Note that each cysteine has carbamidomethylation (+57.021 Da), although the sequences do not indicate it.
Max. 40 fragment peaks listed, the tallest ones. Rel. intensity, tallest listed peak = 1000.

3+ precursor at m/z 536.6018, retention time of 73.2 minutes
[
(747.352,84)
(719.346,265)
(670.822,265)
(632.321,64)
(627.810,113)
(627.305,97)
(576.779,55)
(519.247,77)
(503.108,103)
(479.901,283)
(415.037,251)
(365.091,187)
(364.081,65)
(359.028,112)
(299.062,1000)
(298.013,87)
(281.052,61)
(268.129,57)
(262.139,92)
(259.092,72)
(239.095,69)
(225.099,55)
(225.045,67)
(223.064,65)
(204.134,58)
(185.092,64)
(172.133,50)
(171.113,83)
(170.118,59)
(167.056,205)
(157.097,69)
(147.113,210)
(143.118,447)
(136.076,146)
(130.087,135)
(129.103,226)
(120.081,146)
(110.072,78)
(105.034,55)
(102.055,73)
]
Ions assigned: y1 at 147.113 | y2 at 262.139 | y4 at 519.247 | y5 at 632.321 | y6 at 747.352 | y9^2 at 576.779 | y10^2 at 627.305 | y11^2 at 670.822 | y12^2 at 719.346 | y12^3 at 479.901 | b2 at 171.113 | y1-H2O at 129.103 | y1-NH3 at 130.087 | a2 at 143.118 | imm(E) at 102.055 | imm(Y) at 136.076 | y10^2 13C at 627.810
Proposed peptide: GLPSTYNKDLQEDK
Probability correct: 99%
Also possible: -
Modified residues: none
Chemical formula: C69H110N18O26
Matched intensity: 47%
Protein match: Argininosuccinate lyase (ASL, P04424)
Residues: 316-329

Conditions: Species of origin: Homo sapiens. Sample details: method: Q Exactive, LC-MS/MS. Enzyme used for proteolysis: trypsin. Fragmentation = HCD.